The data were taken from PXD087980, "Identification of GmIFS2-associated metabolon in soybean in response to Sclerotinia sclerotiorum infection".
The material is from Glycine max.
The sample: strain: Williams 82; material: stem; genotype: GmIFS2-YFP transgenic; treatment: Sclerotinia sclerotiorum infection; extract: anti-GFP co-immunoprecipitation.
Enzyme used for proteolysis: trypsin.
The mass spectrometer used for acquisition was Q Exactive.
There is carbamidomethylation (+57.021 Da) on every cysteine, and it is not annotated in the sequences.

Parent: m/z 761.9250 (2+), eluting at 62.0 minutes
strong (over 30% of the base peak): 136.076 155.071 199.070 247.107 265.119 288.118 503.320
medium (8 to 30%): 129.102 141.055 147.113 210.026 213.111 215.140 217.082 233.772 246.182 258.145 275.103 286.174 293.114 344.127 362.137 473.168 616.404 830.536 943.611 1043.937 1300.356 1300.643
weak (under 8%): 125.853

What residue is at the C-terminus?
Lysine (K)

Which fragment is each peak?
- 147.11: y1 +K
- 246.18: y2 +V
- 503.32: y5 +SGL
- 616.40: y6 +L
- 830.54: y8 +TL
- 943.61: y9 +L
- 293.11: b2 +EY
- 129.10: y1-H2O
- 275.10: b2-H2O
- 362.14: b3-H2O
- 265.12: a2
- 199.07: int(SE-H2O)
- 215.14: int(LT)
- 217.08: int(SE)
- 258.15: int(LSG)
- 286.17: int(ALT)
- 288.12: int(SEA)
- 136.08: immonium Y

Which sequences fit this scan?
EYSEALTLLSGLVK (high)

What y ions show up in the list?
y1, y2, y5, y6, y8 and y9.